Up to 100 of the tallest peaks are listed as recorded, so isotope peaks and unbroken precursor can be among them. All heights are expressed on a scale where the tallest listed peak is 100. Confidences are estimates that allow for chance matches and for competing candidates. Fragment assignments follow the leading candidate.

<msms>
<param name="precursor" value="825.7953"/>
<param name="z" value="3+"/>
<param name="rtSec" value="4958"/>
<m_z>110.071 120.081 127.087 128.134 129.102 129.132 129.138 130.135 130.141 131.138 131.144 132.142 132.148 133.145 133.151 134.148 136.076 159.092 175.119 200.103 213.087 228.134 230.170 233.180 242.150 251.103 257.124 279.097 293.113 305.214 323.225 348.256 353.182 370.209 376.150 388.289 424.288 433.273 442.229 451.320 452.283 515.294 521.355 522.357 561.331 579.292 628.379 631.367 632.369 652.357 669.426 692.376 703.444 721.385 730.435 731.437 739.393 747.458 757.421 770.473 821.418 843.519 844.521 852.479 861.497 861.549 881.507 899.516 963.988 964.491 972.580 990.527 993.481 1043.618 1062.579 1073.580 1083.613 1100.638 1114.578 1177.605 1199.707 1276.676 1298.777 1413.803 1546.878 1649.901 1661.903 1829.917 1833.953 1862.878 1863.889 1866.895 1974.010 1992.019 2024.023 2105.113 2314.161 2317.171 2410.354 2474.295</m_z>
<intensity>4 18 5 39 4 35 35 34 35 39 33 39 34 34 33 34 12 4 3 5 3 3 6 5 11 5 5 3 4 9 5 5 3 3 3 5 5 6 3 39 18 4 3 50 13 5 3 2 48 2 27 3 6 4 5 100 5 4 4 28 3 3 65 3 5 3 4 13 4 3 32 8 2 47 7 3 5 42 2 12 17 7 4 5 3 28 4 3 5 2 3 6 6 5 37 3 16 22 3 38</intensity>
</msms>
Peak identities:
  120.08 immonium F
  128.13 reporter ion
  129.13 reporter ion
  129.14 reporter ion
  130.14 reporter ion
  130.14 reporter ion
  131.14 reporter ion
  131.14 reporter ion
  132.14 reporter ion
  132.15 reporter ion
  133.15 reporter ion
  133.15 reporter ion
  134.15 reporter ion
  136.08 immonium Y
  200.10 internal-QA
  228.13 internal-AGV
  242.15 internal-LQ
  251.10 internal-DY-CO
  257.12 internal-QAG
  279.10 internal-DY
  293.11 internal-YE
  305.21 tag ion
  370.21 internal-LQAG
  433.27 b1+
  451.32 y1+
  522.36 y2+
  561.33 b2+
  632.37 b3+
  669.43 y3+
  703.44 a4+
  731.44 b4+
  770.47 y4+
  844.52 b5+
  881.51 y5-H2O+
  899.52 y5+
  972.58 b6+
  1043.62 b7+
  1062.58 y6+
  1083.61 b8-NH3+
  1100.64 b8+
  1177.61 y7+
  1199.71 b9+
  1276.68 y8+
  1298.78 b10+
  1413.80 b11+
Candidates, best first:
1. [TMTpro]-QQAVLQAGVVDYETFAK[TMTpro] - very strong
Mods: a TMTpro tag on the N-terminus and a TMTpro tag on K17
Monoisotopic mass: 2474.3666 Da
Share of listed intensity explained: 76%

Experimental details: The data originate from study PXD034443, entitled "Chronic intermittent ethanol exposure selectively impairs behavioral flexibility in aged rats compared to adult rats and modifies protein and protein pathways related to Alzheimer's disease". The sample originates from Rattus norvegicus. Sample details: material: hippocampus; time: aged (70 weeks old at start); tmt mix: ethanol gavage and water gavage rats; fraction: 2. Protein digestion was performed with trypsin. Instrument of acquisition: Q Exactive HF.